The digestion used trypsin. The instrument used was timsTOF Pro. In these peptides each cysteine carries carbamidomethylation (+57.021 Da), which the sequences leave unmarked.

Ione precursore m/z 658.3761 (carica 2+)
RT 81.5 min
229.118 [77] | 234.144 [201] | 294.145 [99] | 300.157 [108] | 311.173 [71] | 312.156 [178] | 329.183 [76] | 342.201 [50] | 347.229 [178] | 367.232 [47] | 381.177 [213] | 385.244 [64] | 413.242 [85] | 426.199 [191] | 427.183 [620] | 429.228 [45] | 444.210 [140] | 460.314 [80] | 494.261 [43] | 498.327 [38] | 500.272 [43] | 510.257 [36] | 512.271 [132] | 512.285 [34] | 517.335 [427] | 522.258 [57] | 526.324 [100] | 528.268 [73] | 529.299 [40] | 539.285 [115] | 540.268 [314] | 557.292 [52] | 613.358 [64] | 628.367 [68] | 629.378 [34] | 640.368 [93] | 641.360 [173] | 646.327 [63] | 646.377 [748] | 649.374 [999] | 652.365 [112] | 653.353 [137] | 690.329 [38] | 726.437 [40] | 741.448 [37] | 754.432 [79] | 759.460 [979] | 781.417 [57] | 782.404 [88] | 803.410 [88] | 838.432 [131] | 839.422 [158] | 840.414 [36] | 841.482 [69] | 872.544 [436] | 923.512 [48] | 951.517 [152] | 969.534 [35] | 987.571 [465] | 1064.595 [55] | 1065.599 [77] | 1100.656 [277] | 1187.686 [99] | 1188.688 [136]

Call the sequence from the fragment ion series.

From precursor m/z 658.3761 and charge 2+, the neutral mass comes to 1314.738 Da.

y series, reading in from the C-terminus, initial value water plus a proton (19.018):
y2 234.144: +215.126 = a gap that could be K + S
y3 347.229: +113.085 = L/I
y4 460.314: +113.085 = L/I
y5 517.335: +57.021 = G
y6 646.377: +129.042 = E
y7 759.460: +113.083 = L/I
y8 872.544: +113.084 = L/I
y9 987.571: +115.027 = D
y10 1100.656: +113.085 = L/I
y11 1187.686: +87.030 = S
Spacing between the final y ion and MH+: 128.06 = Q

b series (read from the N-terminus; start 1.007, a proton):
b? 329.183: +328.176 = unidentified residues
b? 444.210: +115.027 = D
b? 557.292: +113.082 = L/I
b? 969.534: +412.242 = unidentified residues
What is left from the last b ion to MH+ less water: 328.20 = unidentified residues

Reading, N- to C-terminus: QSLDLLEGLL<215.126> (unresolved stretches are given as masses). Leu and Ile weigh the same, so both are written L.

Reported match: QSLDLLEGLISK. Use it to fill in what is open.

The gap of 215.126 is SK, calculated 215.127.
Peptide mass: 1314.739 Da (calculated).

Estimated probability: 0.99
Fragment ions: 229.118 -> internal LD; 234.144 -> y2; 300.157 -> internal LEG; 311.173 -> b3-H2O; 312.156 -> b3-NH3; 329.183 -> b3; 342.201 -> internal LDL; 347.229 -> y3; 413.242 -> internal LLEG; 426.199 -> b4-H2O; 427.183 -> b4-NH3; 444.210 -> b4; 460.314 -> y4; 517.335 -> y5; 529.299 -> a5; 539.285 -> b5-H2O; 540.268 -> b5-NH3; 557.292 -> b5; 628.367 -> y6-H2O; 646.377 -> y6; 649.374 -> parent-H2O 2+; 652.365 -> b6-H2O; 653.353 -> b6-NH3; 741.448 -> y7-H2O; 759.460 -> y7; 781.417 -> b7-H2O; 838.432 -> b8-H2O; 839.422 -> b8-NH3; 872.544 -> y8; 951.517 -> b9-H2O; 969.534 -> b9; 987.571 -> y9; 1064.595 -> b10-H2O; 1100.656 -> y10; 1187.686 -> y11; 1188.688 -> y11 M+1